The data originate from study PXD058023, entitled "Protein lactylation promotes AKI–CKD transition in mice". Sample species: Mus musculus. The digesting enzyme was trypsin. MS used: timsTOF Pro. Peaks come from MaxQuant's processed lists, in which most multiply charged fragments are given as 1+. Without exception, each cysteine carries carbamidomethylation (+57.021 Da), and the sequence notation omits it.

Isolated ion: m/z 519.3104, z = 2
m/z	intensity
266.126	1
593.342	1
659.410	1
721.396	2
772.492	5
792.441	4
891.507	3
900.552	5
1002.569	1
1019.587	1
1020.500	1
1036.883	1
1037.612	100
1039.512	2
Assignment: HQIK(hib)QAVK
Estimated confidence: 90%
Calculated mass: 1036.6029 Da
Precursor error: +3.2 ppm
Protein match: Large ribosomal subunit protein uL23 (Rpl23a, P62751)
Residues: 107-114
Order taken from the database: none
Peak labels: b2 (266.13) | b4 (593.34) | y5 (659.41) | b5 (721.40) | y6 (772.49) | b6 (792.44) | b7 (891.51) | y7 (900.55) | precursor (1037.61)